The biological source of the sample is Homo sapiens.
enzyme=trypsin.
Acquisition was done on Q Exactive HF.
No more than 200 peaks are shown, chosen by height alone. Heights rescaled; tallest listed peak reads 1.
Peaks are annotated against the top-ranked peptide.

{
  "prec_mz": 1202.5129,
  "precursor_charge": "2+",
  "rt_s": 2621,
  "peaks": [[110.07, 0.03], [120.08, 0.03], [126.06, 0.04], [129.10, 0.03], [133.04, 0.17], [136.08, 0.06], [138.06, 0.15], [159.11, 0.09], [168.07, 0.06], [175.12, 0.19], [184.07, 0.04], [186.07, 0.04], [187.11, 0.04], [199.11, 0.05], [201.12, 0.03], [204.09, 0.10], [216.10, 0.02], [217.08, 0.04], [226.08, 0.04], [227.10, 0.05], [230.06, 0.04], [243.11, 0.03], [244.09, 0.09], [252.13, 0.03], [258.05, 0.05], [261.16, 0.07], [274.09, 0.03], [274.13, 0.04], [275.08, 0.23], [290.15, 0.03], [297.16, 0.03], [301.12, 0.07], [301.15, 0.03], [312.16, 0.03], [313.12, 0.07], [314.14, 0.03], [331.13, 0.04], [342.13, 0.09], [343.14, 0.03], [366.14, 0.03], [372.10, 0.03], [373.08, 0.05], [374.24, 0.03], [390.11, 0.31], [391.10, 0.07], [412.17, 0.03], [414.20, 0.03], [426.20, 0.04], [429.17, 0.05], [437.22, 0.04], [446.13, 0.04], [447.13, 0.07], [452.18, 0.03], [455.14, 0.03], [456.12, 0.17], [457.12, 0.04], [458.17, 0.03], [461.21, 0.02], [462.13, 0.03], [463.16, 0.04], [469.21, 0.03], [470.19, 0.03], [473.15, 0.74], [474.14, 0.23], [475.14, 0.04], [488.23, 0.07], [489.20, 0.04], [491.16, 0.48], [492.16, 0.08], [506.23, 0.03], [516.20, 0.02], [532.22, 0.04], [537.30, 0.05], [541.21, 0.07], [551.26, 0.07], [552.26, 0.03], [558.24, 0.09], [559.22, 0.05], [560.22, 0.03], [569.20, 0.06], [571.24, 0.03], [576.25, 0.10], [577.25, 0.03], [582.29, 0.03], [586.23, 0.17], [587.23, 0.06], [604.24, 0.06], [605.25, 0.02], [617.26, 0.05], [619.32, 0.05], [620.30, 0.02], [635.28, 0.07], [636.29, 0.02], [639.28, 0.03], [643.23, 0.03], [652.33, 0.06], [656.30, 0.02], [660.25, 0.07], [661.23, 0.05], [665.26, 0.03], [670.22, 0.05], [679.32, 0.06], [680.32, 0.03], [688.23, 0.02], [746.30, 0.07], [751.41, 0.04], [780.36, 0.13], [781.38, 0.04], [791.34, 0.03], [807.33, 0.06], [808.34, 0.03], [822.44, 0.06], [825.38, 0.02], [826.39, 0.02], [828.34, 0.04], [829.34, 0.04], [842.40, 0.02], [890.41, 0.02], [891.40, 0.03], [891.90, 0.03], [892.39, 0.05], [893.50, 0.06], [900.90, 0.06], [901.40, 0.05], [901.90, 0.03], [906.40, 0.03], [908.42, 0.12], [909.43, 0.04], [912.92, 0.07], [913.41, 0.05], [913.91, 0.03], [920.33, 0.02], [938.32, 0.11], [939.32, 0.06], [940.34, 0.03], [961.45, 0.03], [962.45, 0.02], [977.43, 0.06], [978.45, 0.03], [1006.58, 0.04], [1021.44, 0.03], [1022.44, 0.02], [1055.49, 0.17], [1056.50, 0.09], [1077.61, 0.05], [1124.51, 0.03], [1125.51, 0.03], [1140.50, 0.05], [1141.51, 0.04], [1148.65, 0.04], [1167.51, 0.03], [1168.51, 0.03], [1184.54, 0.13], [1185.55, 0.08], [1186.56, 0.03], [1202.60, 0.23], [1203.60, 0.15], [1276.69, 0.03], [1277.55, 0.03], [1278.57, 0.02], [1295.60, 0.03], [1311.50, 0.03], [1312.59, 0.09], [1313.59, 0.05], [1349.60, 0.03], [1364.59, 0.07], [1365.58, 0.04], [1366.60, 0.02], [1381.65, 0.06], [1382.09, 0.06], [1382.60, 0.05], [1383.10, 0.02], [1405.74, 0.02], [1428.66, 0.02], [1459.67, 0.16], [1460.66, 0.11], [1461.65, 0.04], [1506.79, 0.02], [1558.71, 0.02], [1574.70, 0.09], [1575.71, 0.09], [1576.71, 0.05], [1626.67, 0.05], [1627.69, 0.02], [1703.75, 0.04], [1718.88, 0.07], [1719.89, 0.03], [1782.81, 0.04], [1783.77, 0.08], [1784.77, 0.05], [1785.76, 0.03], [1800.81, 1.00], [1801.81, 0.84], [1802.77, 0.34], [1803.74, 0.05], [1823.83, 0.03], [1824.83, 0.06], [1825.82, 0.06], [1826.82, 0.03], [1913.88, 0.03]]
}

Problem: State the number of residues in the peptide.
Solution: 19 residues long.

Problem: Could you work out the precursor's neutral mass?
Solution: 2403.011 Da, calculated as (m/z − 1.00728) × 2.

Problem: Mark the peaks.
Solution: 175.12 y1 +R; 290.15 y2 +D; 437.22 y3 +F; 551.26 y4 +N; 679.32 y5 +Q; 780.36 y6 +T; 908.42 y7 +Q; 1055.49 y8 +F; 1184.54 y9 +E; 1312.59 y10 +Q; 1459.67 y11 +F; 1574.70 y12 +D; 1703.75 y13 +E; 900.90 y14++ +P; 1913.88 y15 +I; 275.08 b2 +C(cam)N; 390.11 b3 +D; 491.16 b4 +T; 604.24 b5 +I; 890.41 y7-H2O; 891.40 y7-NH3; 1167.51 y9-NH3; 1783.77 y14-NH3; 892.39 y14-NH3++; 258.05 b2-NH3; 372.10 b3-H2O; 373.08 b3-NH3; 473.15 b4-H2O; 586.23 b5-H2O; 133.04 a1; 463.16 a4; 576.25 a5; 199.11 int(PE-CO); 217.08 int(DT); 227.10 int(PE); 243.11 int(QN); 313.12 int(NDT-H2O); 331.13 int(NDT); 342.13 int(PED); 617.26 int(PEDFQ); 746.30 int(PEDFQE); 120.08 F immonium; 492.16 b4 isotope; 577.25 a5 isotope; 587.23 b5-H2O isotope; 605.25 b5 isotope; 901.40 y14++ isotope; 901.90 y14++ 2nd isotope; 909.43 y7 isotope; 1056.50 y8 isotope; 1168.51 y9-NH3 isotope; 1185.55 y9 isotope; 1186.56 y9 2nd isotope; 1313.59 y10 isotope; 1460.66 y11 isotope; 1461.65 y11 2nd isotope; 1575.71 y12 isotope; 1576.71 y12 2nd isotope; 1784.77 y14-NH3 isotope; 1785.76 y14-NH3 2nd isotope

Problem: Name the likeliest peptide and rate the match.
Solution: C(cam)NDTIPEDFQEFQTQNFDR (prob. 99%)

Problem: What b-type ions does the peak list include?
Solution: b2, b3, b4 and b5.

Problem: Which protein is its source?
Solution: Thrombospondin-4 (THBS4, P35443), residues 940 to 958.